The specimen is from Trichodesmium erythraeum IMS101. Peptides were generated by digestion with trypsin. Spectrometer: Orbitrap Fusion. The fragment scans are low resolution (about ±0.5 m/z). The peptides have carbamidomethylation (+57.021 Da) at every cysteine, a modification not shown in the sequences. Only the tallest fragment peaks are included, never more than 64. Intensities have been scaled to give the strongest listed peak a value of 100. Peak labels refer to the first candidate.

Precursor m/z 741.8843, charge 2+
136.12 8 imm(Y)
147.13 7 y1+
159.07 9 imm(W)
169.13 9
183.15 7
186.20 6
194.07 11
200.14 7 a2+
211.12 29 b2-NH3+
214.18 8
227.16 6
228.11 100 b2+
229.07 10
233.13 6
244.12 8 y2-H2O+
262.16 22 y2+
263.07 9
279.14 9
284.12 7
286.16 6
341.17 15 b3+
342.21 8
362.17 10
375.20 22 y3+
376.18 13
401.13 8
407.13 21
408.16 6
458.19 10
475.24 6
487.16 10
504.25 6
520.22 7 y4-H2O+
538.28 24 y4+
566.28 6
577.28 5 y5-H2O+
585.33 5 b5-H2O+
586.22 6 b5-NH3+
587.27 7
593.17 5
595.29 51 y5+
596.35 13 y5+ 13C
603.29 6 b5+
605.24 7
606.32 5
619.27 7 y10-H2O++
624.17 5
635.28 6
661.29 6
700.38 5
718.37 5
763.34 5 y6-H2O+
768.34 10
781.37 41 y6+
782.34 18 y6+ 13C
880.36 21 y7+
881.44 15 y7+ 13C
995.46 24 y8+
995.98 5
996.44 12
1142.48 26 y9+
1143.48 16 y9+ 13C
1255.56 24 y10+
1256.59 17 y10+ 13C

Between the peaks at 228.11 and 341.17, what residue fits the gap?
The two peaks differ by 113.06; this matches leucine or isoleucine (L/I), residue mass 113.08.

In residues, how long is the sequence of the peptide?
12 residues.

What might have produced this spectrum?
VQIFDVWGYIDK
Est. probability: 0.99

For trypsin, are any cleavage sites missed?
None present.

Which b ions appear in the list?
b2, b3 and b5.